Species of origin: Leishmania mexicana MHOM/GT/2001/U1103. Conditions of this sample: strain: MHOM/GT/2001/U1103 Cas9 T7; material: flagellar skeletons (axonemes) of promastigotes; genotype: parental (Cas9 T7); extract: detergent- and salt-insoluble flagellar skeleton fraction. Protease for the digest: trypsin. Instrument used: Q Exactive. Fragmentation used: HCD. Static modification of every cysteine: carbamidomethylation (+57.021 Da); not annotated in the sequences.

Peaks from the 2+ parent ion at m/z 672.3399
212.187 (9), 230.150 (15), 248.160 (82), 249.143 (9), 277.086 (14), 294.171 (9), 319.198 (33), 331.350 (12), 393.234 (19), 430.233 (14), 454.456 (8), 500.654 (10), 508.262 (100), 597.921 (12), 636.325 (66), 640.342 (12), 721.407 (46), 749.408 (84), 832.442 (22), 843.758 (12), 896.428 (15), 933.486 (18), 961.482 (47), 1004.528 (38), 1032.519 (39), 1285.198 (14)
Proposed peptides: {"RHVDQLM(+15.99)EATK": 0.99}
Modified residues: oxidation on M7
Elemental formula: C55H94N18O19S
Cleavages seen: 8 of 10
Source protein: GTP-binding protein (LMXM_08_29_2200, E9ALK3)
Order taken from the database: R1-H2, T10-K11
What each peak is: 248.160 (y2) | 319.198 (y3) | 294.171 (b2) | 393.234 (b3) | 508.262 (b4) | 636.325 (b5) | 749.408 (b6) | 896.428 (b7) | 230.150 (y2-H2O) | 430.233 (y4-H2O) | 1032.519 (y9-H2O) | 832.442 (b7-CH4SO) | 961.482 (b8-CH4SO) | 721.407 (a6) | 640.342 (precursor-CH4SO^2+) | 277.086 (internal M(+15.99)E)